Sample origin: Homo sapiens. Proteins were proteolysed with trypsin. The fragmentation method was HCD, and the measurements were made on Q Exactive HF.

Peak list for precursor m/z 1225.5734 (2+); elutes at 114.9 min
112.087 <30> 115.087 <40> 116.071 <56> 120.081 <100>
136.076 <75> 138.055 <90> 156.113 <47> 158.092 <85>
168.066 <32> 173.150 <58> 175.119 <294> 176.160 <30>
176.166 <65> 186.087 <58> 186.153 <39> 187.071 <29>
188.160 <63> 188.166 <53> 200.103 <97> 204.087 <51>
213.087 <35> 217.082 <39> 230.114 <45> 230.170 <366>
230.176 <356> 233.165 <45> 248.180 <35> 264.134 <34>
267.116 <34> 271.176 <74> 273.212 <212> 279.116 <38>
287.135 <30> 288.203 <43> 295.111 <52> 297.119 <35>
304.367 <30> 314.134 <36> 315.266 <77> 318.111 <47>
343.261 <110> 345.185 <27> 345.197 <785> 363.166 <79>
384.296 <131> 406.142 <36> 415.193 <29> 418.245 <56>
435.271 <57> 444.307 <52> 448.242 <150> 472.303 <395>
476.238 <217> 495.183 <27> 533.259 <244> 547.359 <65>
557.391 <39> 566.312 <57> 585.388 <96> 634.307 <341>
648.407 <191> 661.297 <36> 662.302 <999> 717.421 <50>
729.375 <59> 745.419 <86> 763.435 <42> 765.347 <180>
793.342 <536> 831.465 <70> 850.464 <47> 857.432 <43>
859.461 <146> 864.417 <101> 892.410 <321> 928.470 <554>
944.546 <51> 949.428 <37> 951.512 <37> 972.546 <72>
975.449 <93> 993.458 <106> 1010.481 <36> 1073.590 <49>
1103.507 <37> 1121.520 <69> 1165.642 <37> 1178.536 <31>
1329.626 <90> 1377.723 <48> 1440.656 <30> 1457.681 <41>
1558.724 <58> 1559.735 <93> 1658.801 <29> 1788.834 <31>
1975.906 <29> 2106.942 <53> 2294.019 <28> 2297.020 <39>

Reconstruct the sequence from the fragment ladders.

The precursor appears at m/z 1225.5734 with charge 2+; its neutral mass is 2449.132 Da.

y series, read from the C-terminus, starting from water plus a proton (19.018):
y1 175.119: +156.101 = R
y2 288.203: +113.084 = L/I
y3 435.271: +147.068 = F
y4 566.312: +131.041 = M
y5 729.375: +163.063 = Y
y6 857.432: +128.057 = Q
y7 928.470: +71.038 = A
y? 1329.626: +401.156 = a gap (residues unknown)
y? 1457.681: +128.055 = Q
y? 1558.724: +101.043 = T
y? 1788.834: +230.110 = tentatively E + T, or M + V, order unknown
Step from the final y ion to the whole peptide (MH+): 661.31 = a gap (residues unknown)

b series from the N-terminal end, starting value H+ (1.007):
b1 345.197: +344.190 = D with the terminal +229.16
b2 476.238: +131.041 = M
b3 533.259: +57.021 = G
b4 662.302: +129.043 = E
b5 793.342: +131.040 = M
b6 892.410: +99.068 = V
b7 993.458: +101.048 = T
b8 1121.520: +128.062 = Q
b9 1178.536: +57.016 = G

The complement of y 928.470 lies 344.14 from b 1178.536: a gap (residues unknown)

From these steps alone: (+229.16)-DMGEMVTQG(344.14 Da)AQYMFLR. Leu and Ile weigh the same, so both are written L.

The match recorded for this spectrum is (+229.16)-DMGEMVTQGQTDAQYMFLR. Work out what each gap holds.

QTD weighs 344.133, for the gap of 344.14.
Calculated mass 2449.128 Da; observed 2449.132 Da.

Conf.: 0.99
Assigned peaks:
112.087  imm. R-NH3
120.081  imm. F
136.076  imm. Y
158.092  y1-NH3+
175.119  y1+
186.087  int(QG)
187.071  int(GE)
200.103  int(AQ)
217.082  int(TD)
230.114  int(TQ)
230.170  cleaved tag
267.116  int(YM-CO)
271.176  y2-NH3+
279.116  int(MF)
287.135  int(TQG)
288.203  y2+
295.111  int(YM)
318.111  int(MGE)
345.197  b1+
363.166  int(AQY)
415.193  int(TQGQ)
418.245  y3-NH3+
435.271  y3+
448.242  a2+
476.238  b2+
533.259  b3+
566.312  y4+
634.307  a4+
662.302  b4+
729.375  y5+
765.347  a5+
793.342  b5+
857.432  y6+
864.417  a6+
892.410  b6+
928.470  y7+
975.449  b7-H2O+
993.458  b7+
1103.507  b8-H2O+
1121.520  b8+
1178.536  b9+
1329.626  y11+
1440.656  y12-NH3+
1457.681  y12+
1558.724  y13+
1559.735  y13+ isotope
1788.834  y15+